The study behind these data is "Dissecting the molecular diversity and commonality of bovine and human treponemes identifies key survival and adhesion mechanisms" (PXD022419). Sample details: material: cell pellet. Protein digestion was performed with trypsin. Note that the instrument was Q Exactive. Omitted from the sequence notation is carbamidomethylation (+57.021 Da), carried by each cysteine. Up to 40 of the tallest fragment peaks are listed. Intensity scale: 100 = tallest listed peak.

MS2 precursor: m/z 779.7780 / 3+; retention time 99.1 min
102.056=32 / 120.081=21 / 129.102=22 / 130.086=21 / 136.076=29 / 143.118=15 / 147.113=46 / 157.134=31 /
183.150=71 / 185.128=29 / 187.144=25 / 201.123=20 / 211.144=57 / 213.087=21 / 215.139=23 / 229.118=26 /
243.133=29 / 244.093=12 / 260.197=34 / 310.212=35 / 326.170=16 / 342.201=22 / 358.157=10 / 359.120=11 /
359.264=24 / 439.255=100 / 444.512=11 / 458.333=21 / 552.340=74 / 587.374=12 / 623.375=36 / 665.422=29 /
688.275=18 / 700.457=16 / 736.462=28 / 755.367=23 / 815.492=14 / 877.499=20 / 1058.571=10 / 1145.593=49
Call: IAPIVEILETLSDQDLEVVLK
Match confidence: 0.99
Formula: C106H181N23O35
Precursor neutral mass: 2336.312 Da
Peak assignments:
102.056=32 imm E / 120.081=21 ? / 129.102=22 y1-H2O+ / 130.086=21 y1-NH3+ / 136.076=29 ? / 143.118=15 ? / 147.113=46 y1+ / 157.134=31 a2+ /
183.150=71 ? / 185.128=29 b2+ / 187.144=25 ? / 201.123=20 ? / 211.144=57 ? / 213.087=21 ? / 215.139=23 ? / 229.118=26 ? /
243.133=29 ? / 244.093=12 ? / 260.197=34 y2+ / 310.212=35 int PIV / 326.170=16 ? / 342.201=22 int IVE / 358.157=10 int DLE / 359.120=11 int DQD /
359.264=24 y3+ / 439.255=100 int PIVE / 444.512=11 ? / 458.333=21 y4+ / 552.340=74 int PIVEI / 587.374=12 y5+ / 623.375=36 b6+ / 665.422=29 int PIVEIL /
688.275=18 ? / 700.457=16 y6+ / 736.462=28 b7+ / 755.367=23 ? / 815.492=14 y7+ / 877.499=20 ? / 1058.571=10 y9+ / 1145.593=49 y10+